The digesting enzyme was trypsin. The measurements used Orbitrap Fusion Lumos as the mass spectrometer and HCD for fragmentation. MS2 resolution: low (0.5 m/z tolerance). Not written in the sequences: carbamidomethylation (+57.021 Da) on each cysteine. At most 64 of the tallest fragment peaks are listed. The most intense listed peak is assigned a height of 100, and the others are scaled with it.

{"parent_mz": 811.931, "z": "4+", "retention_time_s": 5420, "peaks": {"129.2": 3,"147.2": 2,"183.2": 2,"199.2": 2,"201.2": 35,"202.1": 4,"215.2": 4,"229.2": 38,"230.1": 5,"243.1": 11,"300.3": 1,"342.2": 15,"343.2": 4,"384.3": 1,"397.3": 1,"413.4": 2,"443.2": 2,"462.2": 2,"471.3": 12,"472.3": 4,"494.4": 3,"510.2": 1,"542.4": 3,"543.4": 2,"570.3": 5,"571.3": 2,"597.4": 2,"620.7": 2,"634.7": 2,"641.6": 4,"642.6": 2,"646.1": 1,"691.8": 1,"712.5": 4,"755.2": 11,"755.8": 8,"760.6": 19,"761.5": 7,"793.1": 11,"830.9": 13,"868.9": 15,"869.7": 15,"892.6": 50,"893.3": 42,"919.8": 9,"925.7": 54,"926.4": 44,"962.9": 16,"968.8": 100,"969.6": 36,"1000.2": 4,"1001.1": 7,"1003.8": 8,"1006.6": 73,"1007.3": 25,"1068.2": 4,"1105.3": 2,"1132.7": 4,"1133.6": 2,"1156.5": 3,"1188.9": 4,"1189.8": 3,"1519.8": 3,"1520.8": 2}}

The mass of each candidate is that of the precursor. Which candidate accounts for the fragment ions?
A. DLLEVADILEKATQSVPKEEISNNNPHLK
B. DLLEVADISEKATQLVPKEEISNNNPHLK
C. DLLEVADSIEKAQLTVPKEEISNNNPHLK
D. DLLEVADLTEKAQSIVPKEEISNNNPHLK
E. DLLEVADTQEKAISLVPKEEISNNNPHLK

Pick A, DLLEVADILEKATQSVPKEEISNNNPHLK. Counting the matched b and y ions gives 27 for A, 24 for B, 20 for C, 22 for D and 19 for E.

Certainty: 99%
Assigned peaks: y27 3+ (1006.6); y25 3+ (925.7); y24 3+ (892.6); b2 (229.2); a2 (201.2); y13 2+ (760.6); b3 (342.2); b8 (869.7); y23 3+ (868.9); y22 3+ (830.9); b4 (471.3); y21 3+ (793.1); y2-NH3 (243.1); y20 3+ (755.2); y18 2+ (1003.8); b5 (570.3); y21 2+ (1188.9); b4 M+1 (472.3); b6 (641.6); y1-H2O (129.2); y4 (494.4); a5 (542.4); y13 (1519.8); a4 (443.2); b5 M+1 (571.3); b20 2+ (1105.3); y13 M+1 (1520.8); y1 (147.2); y3 (397.3)